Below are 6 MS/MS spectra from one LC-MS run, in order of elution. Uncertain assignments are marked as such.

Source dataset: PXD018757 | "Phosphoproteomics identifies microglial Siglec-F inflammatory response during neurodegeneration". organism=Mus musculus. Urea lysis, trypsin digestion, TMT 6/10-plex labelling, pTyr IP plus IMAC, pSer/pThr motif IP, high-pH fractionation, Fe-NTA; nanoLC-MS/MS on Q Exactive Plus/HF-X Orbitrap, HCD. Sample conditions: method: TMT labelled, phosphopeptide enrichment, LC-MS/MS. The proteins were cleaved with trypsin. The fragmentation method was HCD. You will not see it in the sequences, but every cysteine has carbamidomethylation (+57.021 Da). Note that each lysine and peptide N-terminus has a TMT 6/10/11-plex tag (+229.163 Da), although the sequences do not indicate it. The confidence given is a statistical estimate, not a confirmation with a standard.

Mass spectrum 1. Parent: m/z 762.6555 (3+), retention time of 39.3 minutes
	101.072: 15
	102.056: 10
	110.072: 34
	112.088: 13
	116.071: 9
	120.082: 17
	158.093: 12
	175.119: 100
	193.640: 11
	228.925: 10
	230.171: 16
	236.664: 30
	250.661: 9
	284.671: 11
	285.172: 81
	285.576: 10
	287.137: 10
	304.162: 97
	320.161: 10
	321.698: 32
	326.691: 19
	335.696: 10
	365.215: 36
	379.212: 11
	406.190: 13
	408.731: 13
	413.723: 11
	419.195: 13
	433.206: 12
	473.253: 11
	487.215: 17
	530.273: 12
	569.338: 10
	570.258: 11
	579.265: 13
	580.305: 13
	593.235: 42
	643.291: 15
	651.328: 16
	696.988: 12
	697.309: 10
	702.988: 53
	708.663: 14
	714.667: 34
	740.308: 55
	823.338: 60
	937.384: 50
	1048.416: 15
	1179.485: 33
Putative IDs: {"RNS[Phospho]TSSTNQNM[Oxidation]FCEER": "95%"}
Elemental formula: C83[13C]4H142N28[15N]O37PS2
Precursor mass error: +1.8 ppm
Fragment ions: 175.119 y1 | 304.162 y2 | 433.206 y3 | 593.235 y4 | 740.308 y5 | 193.640 b1(2+) | 250.661 b2(2+) | 579.265 b8(2+) | 643.291 b9(2+) | 158.093 y1-17 | 287.137 y2-17 | 823.338 y6-64 | 937.384 y7-64 | 1179.485 y9-64 | 569.338 b3-98 | 285.172 b3-98(2+) | 335.696 b4-98(2+) | 379.212 b5-98(2+) | 419.195 b5-18(2+) | 473.253 b7-98(2+) | 530.273 b8-98(2+) | 570.258 b8-18(2+) | 651.328 b10-98(2+) | 101.072 imm(Q) | 102.056 imm(E) | 112.088 imm(R-17) | 120.082 imm(F) | 230.171 cleaved tag

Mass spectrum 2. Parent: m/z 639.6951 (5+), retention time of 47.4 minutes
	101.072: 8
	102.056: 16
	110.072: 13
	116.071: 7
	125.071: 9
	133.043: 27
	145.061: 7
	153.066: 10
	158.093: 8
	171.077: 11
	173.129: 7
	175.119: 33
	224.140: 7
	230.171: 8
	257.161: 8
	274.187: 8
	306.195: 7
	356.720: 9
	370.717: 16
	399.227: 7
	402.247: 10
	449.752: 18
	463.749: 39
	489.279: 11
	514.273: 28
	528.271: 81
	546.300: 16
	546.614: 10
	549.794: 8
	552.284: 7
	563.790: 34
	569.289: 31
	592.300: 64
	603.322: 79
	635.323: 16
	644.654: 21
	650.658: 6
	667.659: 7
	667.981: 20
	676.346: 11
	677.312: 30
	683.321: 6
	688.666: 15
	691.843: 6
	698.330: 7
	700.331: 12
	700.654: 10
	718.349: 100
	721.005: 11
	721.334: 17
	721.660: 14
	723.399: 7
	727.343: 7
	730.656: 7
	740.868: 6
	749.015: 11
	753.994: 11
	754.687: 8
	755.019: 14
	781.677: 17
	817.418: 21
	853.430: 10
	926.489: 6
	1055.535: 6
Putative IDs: {"RGPAEGEEAGPAERS[Phospho]PECSTVDGGSQVR": "85%", "RGPAEGEEAGPAERSPECS[Phospho]TVDGGSQVR": "10%", "RGPAEGEEAGPAERSPECST[Phospho]VDGGSQVR": "5%"}
The site of the modification is ambiguous.
Elemental formula: C122[13C]4H206N40[15N]O52PS
Precursor mass error: +2.9 ppm
Fragment ions (best match): 175.119 y1 | 274.187 y2 | 402.247 y3 | 489.279 y4 | 546.300 y5 | 603.322 y6 | 718.349 y7 | 817.418 y8 | 306.195 b4(2+) | 370.717 b5(2+) | 399.227 b6(2+) | 926.489 b7 | 463.749 b7(2+) | 1055.535 b8 | 528.271 b8(2+) | 563.790 b9(2+) | 592.300 b10(2+) | 676.346 b12(2+) | 740.868 b13(2+) | 677.312 b17(3+) | 730.656 b18(3+) | 158.093 y1-17 | 257.161 y2-17 | 723.399 b5-17 | 853.430 b15-98(2+) | 145.061 internal GS | 101.072 imm(Q) | 102.056 imm(E) | 133.043 imm(C(cam)) | 230.171 cleaved tag

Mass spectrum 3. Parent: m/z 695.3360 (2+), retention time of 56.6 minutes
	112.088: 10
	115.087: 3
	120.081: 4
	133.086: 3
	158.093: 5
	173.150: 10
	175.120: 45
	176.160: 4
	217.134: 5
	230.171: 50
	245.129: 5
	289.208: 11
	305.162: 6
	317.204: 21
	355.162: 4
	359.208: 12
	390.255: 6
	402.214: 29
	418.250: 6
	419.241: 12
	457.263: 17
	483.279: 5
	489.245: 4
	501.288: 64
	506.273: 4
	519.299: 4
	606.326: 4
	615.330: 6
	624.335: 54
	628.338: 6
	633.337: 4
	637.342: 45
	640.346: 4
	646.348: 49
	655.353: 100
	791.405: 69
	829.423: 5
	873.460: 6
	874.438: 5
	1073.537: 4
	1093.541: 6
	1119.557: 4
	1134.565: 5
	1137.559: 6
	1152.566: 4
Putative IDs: {"STT[Phospho]PTSSPFR": "95%"}
Elemental formula: C54[13C]4H94N14[15N]O22P
Precursor mass error: +2.5 ppm
Fragment ions: 175.120 y1 | 419.241 y3 | 506.273 y4 | 791.405 y7 | 317.204 b1 | 418.250 b2 | 158.093 y1-17 | 305.162 y2-17 | 402.214 y3-17 | 489.245 y4-17 | 874.438 y8-98 | 501.288 b3-98 | 873.460 b7-98 | 289.208 a1 | 390.255 a2 | 646.348 precursor-98(2+) | 217.134 internal PF-28 | 245.129 internal PF | 112.088 imm(R-17) | 120.081 imm(F) | 230.171 cleaved tag

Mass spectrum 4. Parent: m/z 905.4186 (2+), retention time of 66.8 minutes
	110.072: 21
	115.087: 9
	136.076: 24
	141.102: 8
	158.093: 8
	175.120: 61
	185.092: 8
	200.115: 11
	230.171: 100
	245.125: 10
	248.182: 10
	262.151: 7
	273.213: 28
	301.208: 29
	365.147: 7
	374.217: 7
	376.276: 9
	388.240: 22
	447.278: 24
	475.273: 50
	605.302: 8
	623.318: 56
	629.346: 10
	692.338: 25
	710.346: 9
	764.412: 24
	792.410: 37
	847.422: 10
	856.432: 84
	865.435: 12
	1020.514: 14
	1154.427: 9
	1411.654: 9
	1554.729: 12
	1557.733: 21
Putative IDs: {"ASSPGYIDS[Phospho]PTYSR": "99%"}
Elemental formula: C73[13C]4H118N18[15N]O29P
Precursor mass error: +2.3 ppm
Fragment ions: 175.120 y1 | 262.151 y2 | 623.318 y5 | 301.208 b1 | 388.240 b2 | 475.273 b3 | 629.346 b5 | 792.410 b6 | 1020.514 b8 | 158.093 y1-17 | 245.125 y2-17 | 605.302 y5-18 | 692.338 y6-98 | 1411.654 y13-98 | 273.213 a1 | 447.278 a3 | 764.412 a6 | 856.432 precursor-98(2+) | 185.092 internal SP | 136.076 imm(Y) | 230.171 cleaved tag

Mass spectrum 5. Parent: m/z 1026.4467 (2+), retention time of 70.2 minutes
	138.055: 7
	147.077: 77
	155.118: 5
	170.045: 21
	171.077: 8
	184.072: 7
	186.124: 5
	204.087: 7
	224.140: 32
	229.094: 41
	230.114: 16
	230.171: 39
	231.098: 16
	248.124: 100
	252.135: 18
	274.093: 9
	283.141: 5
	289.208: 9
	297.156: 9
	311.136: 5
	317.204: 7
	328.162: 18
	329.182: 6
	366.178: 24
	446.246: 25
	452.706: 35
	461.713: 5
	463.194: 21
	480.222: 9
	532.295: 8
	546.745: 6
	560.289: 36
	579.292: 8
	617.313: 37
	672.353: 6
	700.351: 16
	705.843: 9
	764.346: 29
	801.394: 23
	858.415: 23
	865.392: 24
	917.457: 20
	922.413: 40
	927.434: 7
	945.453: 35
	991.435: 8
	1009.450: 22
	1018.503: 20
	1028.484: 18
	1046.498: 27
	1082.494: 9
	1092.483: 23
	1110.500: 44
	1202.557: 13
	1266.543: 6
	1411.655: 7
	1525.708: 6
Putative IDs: {"SENGM[Oxidation]TGSTSS[Phospho]LNNVTQ": "80%", "SENGM[Oxidation]TGSTS[Phospho]SLNNVTQ": "15%", "SENGM[Oxidation]TGST[Phospho]SSLNNVTQ": "5%"}
The site of the modification is ambiguous.
Fragment ions (best match): 147.077 y1 | 248.124 y2 | 317.204 b1 | 446.246 b2 | 560.289 b3 | 617.313 b4 | 764.346 b5 | 865.392 b6 | 922.413 b7 | 1009.450 b8 | 1110.500 b9 | 230.114 y2-18 | 231.098 y2-17 | 329.182 y3-18 | 700.351 b5-64 | 801.394 b6-64 | 858.415 b7-64 | 945.453 b8-64 | 991.435 b8-18 | 1046.498 b9-64 | 1092.483 b9-18 | 1266.543 b11-98 | 289.208 a1 | 532.295 a3 | 229.094 internal NN | 328.162 internal NNV | 230.171 cleaved tag

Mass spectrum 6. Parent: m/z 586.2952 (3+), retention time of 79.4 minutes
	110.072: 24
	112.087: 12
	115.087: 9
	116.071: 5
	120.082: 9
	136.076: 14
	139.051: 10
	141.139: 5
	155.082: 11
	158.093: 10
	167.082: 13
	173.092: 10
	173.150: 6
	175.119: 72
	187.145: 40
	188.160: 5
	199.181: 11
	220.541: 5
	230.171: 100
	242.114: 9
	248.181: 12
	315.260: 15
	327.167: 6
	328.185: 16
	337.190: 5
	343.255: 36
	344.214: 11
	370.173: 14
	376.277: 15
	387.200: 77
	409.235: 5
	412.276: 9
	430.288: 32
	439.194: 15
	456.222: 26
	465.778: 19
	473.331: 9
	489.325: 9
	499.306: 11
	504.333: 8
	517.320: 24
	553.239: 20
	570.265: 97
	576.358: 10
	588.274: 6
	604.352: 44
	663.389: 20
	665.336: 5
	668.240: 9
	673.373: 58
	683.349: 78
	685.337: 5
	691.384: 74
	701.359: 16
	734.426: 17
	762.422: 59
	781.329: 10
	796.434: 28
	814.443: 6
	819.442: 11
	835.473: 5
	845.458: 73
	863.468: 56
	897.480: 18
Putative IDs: {"LSSSSATLLNS[Phospho]PDR": "99%"}
Elemental formula: C67[13C]4H123N19[15N]O29P
Precursor mass error: +1.7 ppm
Fragment ions: 175.119 y1 | 387.200 y3 | 668.240 y5 | 781.329 y6 | 343.255 b1 | 430.288 b2 | 517.320 b3 | 604.352 b4 | 691.384 b5 | 762.422 b6 | 863.468 b7 | 158.093 y1-17 | 370.173 y3-17 | 456.222 y4-98 | 570.265 y5-98 | 683.349 y6-98 | 796.434 y7-98 | 439.194 y7-17(2+) | 897.480 y8-98 | 412.276 b2-18 | 499.306 b3-18 | 673.373 b5-18 | 845.458 b7-18 | 315.260 a1 | 489.325 a3 | 576.358 a4 | 663.389 a5 | 734.426 a6 | 835.473 a7 | 155.082 internal AT-18 | 173.092 internal AT | 112.087 imm(R-17) | 230.171 cleaved tag